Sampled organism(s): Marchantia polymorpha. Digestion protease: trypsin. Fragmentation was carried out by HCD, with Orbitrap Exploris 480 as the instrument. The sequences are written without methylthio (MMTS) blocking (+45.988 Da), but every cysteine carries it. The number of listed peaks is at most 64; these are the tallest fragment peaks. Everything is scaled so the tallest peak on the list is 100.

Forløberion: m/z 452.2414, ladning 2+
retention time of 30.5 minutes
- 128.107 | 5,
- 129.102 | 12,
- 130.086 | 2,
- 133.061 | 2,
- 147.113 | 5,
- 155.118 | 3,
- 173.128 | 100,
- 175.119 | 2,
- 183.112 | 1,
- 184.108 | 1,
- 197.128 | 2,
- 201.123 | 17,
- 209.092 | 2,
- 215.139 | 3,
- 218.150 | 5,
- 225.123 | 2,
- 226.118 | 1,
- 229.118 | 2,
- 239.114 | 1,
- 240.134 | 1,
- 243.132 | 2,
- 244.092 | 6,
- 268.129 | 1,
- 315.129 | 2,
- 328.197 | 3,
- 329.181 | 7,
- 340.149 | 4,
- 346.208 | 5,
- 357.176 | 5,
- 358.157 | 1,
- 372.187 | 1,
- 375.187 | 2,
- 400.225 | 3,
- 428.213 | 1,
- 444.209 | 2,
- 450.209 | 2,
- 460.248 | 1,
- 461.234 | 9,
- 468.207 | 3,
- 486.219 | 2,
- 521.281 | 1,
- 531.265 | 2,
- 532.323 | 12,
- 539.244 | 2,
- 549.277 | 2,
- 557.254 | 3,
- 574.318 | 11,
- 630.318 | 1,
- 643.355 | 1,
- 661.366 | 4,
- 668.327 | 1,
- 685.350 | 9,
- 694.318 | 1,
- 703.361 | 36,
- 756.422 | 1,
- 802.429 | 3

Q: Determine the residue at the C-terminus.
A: That is lysine (K).

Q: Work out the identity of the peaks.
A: {"y1+ +K": 147.11, "y2+ +A": 218.15, "y3+ +Q": 346.21, "y4+ +D": 461.23, "y5+ +L": 574.32, "y6+ +E": 703.36, "y7+ +V": 802.43, "b2+ +TV": 201.12, "y1-H2O+": 129.10, "y1-NH3+": 130.09, "y3-H2O+": 328.20, "y3-NH3+": 329.18, "y4-NH3+": 444.21, "y6-H2O+": 685.35, "b2-H2O+": 183.11, "b6-H2O+": 668.33, "a2+": 173.13, "internal-EL-CO": 215.14, "internal-EL-H2O": 225.12, "internal-VE": 229.12, "internal-EL": 243.13, "internal-DQ": 244.09, "internal-DQA": 315.13, "internal-LDQ": 357.18, "internal-LDQA": 428.21, "internal-ELDQ": 486.22}

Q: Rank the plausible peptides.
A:
1. TVELDQAK: almost certain

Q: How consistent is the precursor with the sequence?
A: The theoretical m/z is 452.2427, which gives an error of -2.9 ppm.